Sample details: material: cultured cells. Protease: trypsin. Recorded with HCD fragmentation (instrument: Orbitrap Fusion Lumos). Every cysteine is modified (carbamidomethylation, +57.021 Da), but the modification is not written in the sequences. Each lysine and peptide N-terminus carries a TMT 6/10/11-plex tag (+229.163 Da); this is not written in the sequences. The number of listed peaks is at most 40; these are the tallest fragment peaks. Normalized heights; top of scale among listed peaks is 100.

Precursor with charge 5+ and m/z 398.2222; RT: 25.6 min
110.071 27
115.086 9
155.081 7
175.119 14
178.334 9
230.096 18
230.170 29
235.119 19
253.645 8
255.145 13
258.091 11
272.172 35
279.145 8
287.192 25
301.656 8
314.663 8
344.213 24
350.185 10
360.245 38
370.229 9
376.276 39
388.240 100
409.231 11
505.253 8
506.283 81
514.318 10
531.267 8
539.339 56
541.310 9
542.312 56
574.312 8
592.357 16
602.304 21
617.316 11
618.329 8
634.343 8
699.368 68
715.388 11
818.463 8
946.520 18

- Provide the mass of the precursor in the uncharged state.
  From (m/z − 1.00728) × 5 we get 1986.075 Da.

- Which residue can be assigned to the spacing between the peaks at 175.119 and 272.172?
  It works out to 97.053, which fits proline (P) (residue mass 97.053).

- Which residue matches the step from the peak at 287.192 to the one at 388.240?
  The gap comes to 101.048. The residue that fits is threonine (T), residue mass 101.048.

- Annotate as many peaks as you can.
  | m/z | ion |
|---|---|
| 175.119 | y1 |
| 272.172 | y2 |
| 409.231 | y3 |
| 506.283 | y4 |
| 253.645 | y4^2+ |
| 634.343 | y5 |
| 818.463 | y7 |
| 946.520 | y9 |
| 287.192 | b1 |
| 388.240 | b2 |
| 542.312 | b4 |
| 255.145 | y2-17 |
| 617.316 | y5-17 |
| 370.229 | b2-18 |
| 360.245 | a2 |
| 514.318 | a4 |
| 155.081 | internal PG |
| 235.119 | internal PH |
| 505.253 | internal PAHGAA |
| 531.267 | internal PPAHGA |
| 110.071 | imm. H |
| 230.170 | cleaved tag |

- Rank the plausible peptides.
  GTPGPPPAHGAALQPHPR, near certain, 99%

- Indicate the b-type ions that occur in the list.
  b1, b2 and b4.

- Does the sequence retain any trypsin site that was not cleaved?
  No site was missed.

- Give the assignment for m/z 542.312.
  The signal at m/z 542.312 is annotated b4: the first 4 residues (GTPG), charge 1+.